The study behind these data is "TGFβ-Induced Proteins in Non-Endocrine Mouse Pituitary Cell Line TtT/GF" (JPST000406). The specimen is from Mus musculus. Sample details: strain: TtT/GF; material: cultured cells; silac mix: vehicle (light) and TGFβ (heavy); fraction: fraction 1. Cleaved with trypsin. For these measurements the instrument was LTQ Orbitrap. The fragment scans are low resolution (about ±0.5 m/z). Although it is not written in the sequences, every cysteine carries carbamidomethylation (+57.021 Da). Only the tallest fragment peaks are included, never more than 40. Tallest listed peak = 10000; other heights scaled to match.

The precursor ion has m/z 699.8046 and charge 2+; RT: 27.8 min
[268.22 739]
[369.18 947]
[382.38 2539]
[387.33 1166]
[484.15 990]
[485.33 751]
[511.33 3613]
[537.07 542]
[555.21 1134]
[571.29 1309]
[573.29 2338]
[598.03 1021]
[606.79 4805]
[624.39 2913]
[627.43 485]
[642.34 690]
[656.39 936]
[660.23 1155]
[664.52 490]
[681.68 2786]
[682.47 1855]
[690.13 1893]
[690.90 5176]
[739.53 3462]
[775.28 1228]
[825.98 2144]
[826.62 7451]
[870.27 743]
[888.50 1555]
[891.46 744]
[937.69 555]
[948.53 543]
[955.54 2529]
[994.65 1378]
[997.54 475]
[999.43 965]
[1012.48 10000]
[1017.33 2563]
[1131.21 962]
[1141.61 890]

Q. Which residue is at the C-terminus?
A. The residue is arginine (R).

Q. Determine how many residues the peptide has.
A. Number of residues: 13.

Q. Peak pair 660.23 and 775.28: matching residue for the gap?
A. With a residue mass of 115.03, aspartate (D) matches the gap of 115.05.

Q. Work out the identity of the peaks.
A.
- 268.22: y2 +SR(+6)
- 382.38: y3 +N
- 511.33: y4 +E
- 624.39: y5 +L
- 739.53: y6 +D
- 826.62: y7 +S
- 955.54: y8 +E
- 1012.48: y9 +G
- 1141.61: y10 +E
- 571.29: y10^2
- 606.79: y11^2 +A
- 664.52: y12^2 +D
- 387.33: b4
- 573.29: b6 +GE
- 660.23: b7 +S
- 775.28: b8 +D
- 888.50: b9 +L
- 1017.33: b10 +E
- 937.69: y8-H2O
- 598.03: y11-H2O^2
- 369.18: b4-H2O
- 555.21: b6-H2O
- 642.34: b7-H2O
- 870.27: b9-H2O
- 999.43: b10-H2O
- 690.90: precursor-H2O^2

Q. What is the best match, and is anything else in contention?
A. ADAEGESDLENSR(+6)
Probability correct: 99%

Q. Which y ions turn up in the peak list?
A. y2, y3, y4, y5, y6, y7, y8, y9, y10, y11 and y12.

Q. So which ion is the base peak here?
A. The peak at m/z 1012.48 is assigned to y9, which represents the last 9 residues (GESDLENSR), charge 1+.

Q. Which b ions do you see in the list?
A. b4, b6, b7, b8, b9 and b10.

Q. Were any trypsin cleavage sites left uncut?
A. Zero missed sites.